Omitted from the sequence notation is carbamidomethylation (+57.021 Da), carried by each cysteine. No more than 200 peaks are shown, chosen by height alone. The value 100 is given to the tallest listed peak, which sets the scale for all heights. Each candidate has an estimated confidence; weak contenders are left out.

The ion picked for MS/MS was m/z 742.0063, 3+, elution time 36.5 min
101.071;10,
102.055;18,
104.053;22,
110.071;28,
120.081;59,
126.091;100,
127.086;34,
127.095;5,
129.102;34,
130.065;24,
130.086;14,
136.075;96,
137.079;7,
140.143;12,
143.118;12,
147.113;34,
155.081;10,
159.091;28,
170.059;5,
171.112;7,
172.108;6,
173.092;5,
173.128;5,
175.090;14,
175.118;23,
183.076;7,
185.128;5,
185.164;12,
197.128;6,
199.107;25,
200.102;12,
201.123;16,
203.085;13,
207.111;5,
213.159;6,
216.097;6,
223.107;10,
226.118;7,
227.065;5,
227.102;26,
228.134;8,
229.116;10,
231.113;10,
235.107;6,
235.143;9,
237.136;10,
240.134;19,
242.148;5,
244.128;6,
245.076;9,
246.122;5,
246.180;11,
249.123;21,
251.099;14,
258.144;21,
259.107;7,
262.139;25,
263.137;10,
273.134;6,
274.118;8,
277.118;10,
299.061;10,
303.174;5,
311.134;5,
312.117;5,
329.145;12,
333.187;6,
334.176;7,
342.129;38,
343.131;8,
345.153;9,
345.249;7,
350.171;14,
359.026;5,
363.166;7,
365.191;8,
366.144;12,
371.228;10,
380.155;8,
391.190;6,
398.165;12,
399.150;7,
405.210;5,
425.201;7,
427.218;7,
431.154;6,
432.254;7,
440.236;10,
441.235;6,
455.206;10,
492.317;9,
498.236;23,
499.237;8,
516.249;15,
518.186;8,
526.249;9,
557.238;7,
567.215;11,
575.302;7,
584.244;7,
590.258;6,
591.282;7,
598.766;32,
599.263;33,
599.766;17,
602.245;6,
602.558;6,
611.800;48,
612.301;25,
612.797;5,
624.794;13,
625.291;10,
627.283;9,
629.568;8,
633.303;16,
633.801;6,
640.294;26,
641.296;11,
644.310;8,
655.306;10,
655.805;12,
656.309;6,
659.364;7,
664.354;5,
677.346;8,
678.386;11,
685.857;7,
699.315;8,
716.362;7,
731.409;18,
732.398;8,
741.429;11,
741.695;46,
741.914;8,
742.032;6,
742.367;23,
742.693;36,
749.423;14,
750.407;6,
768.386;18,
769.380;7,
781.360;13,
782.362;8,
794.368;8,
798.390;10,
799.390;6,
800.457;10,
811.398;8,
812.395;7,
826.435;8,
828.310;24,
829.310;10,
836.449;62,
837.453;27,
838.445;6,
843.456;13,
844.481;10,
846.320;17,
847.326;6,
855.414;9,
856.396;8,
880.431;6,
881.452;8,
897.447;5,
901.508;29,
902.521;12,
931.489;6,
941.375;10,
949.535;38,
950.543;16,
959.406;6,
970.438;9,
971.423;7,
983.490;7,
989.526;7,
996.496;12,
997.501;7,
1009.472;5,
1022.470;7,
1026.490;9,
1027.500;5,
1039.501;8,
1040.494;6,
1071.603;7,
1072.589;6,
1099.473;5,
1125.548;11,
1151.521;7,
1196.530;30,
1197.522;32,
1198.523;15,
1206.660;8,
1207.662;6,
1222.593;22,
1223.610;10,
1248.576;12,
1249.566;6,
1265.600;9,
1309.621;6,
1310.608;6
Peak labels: nothing assigned
Ranking: no peptide assigned

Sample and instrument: Sample: Streptomyces coelicolor. Sample conditions: strain: M145; material: mycelium cells; medium: TSB with 50 mM glucose; time: log phase, 2 days. Digestion protease: trypsin. Fragmentation: HCD; instrument: Q Exactive HF-X.